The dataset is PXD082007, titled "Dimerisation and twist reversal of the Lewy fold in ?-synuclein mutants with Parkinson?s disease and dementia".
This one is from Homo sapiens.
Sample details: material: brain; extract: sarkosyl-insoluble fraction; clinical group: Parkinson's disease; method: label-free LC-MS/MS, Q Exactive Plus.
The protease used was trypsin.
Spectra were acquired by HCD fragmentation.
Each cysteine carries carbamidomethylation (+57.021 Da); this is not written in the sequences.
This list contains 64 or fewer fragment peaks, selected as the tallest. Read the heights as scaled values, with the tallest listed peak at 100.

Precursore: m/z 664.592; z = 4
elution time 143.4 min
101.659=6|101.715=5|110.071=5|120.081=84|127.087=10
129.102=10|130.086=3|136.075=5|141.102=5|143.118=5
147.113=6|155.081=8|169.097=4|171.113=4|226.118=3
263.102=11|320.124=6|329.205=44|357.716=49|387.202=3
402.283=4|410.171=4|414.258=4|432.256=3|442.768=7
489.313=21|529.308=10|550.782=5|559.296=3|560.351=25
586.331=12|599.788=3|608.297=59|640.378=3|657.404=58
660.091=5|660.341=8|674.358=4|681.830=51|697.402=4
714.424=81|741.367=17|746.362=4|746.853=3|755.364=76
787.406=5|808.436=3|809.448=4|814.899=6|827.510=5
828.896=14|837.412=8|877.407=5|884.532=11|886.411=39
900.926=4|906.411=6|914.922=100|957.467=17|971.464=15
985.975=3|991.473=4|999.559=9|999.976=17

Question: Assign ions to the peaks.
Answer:
120.081 → Imm-F
127.087 → int(GP-CO)
129.102 → y1-H2O+
130.086 → y1-NH3+
141.102 → int(PA-CO)
143.118 → int(GL-CO)
147.113 → y1+
155.081 → int(GP)
169.097 → int(PA)
171.113 → int(GL)
226.118 → int(GPA)
263.102 → int(DF)
320.124 → int(FDG)
329.205 → y6++
357.716 → y7++
402.283 → y3+
410.171 → int(DFF)
414.258 → y8++
442.768 → y9++
489.313 → y4+
550.782 → b9++
560.351 → y5+
599.788 → b10-NH3++
608.297 → b10++
640.378 → y6-NH3+
657.404 → y6+
660.091 → precursor-H2O++++
660.341 → precursor-H2O++++ M+1
681.830 → b11++
697.402 → y7-NH3+
714.424 → y7+
746.362 → b12-H2O++
746.853 → b12-NH3++
755.364 → b12++
827.510 → y8+
828.896 → b13++
877.407 → b14-H2O++
884.532 → y9+
886.411 → b14++
906.411 → b15-NH3++
914.922 → b15++
971.464 → b16++
999.559 → y10+
999.976 → b17++

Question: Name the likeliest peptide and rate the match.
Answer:
* NSRRPVFNEDFFFDGLGPASVRK [0.99]

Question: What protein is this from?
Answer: C2 calcium-dependent domain-containing protein 4C (C2CD4C, Q8TF44), residues 365 to 387.

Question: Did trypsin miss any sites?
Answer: The peptide has 2, after R3 and R22.